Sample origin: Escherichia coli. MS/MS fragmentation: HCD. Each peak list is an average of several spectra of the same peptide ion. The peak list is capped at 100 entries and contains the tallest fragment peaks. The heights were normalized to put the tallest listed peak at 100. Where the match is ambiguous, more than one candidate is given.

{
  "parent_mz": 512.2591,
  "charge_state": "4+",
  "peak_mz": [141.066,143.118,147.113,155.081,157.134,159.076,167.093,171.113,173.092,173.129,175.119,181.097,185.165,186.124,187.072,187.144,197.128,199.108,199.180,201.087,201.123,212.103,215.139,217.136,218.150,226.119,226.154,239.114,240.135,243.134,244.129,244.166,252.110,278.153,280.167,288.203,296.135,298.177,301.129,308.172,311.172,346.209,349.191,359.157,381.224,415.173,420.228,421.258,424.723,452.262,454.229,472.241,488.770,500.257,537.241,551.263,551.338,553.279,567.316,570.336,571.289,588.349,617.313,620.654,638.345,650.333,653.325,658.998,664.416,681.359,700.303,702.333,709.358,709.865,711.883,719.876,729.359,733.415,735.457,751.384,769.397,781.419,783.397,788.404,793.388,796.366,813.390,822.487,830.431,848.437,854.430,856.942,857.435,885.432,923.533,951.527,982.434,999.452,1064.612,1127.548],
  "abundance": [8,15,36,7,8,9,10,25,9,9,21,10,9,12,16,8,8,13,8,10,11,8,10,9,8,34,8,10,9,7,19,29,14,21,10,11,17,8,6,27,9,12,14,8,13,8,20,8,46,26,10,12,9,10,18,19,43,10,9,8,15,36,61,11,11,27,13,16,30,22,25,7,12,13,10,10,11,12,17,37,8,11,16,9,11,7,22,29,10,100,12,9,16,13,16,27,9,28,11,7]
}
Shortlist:
  AN(deam)GLNHYLADKPTVMAAMK (confidence 0.95)
Molecular formula: C89H144N24O27S2
Peak identities:
* 147.113 = y1
* 159.076 = a2
* 187.072 = b2
* 278.153 = y2
* 280.167 = internal-PTV-H2O
* 298.177 = internal-PTV
* 349.191 = y3
* 415.173 = internal-NHY
* 420.228 = y4
* 424.723 = y8²⁺
* 488.770 = y9²⁺
* 500.257 = internal-PTVMA
* 551.263 = y5
* 571.289 = internal-PTVMAA
* 620.654 = y17³⁺
* 638.345 = y12²⁺
* 650.333 = y6
* 658.998 = y18³⁺
* 719.876 = y13²⁺
* 751.384 = y7
* 788.404 = y14²⁺
* 830.431 = y8-H2O
* 848.437 = y8